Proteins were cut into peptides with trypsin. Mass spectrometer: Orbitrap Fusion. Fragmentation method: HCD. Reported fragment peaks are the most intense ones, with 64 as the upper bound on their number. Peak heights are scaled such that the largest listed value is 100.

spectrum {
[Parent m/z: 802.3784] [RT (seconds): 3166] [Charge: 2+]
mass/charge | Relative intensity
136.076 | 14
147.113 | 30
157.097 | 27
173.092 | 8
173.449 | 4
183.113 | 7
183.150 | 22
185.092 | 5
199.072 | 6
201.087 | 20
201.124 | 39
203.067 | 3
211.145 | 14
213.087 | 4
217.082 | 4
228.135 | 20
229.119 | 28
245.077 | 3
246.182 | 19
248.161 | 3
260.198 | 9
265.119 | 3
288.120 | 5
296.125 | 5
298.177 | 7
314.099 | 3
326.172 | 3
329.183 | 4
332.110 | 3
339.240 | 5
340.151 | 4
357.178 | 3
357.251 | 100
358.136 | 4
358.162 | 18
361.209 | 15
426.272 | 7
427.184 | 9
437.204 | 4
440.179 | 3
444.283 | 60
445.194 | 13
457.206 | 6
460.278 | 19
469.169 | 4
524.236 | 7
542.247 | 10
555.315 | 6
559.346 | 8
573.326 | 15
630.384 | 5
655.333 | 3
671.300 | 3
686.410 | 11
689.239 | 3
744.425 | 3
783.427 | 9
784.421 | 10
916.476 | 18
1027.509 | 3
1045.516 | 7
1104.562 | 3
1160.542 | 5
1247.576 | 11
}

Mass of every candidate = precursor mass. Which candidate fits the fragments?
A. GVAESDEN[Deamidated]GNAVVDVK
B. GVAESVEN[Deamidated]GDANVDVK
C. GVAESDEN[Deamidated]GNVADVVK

Choose A, GVAESDEN[Deamidated]GNAVVDVK. Matches (b and y ions) = 14 for A, 9 for B and 12 for C.

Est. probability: 98%
Marked peaks:
  147.113 y1
  157.097 b2
  228.135 b3
  246.182 y2
  460.278 y4
  916.476 y9
  361.209 y3
  1247.576 y12
  784.421 y8-NH3
  559.346 y5
  1045.516 y10
  288.120 int AES
  630.384 y6
  1160.542 y11
  329.183 a4
  358.136 int N[Deamidated]GNA
  744.425 y7
  314.099 int ESD-H2O
  1027.509 y10-H2O
  332.110 int ESD
  357.178 b4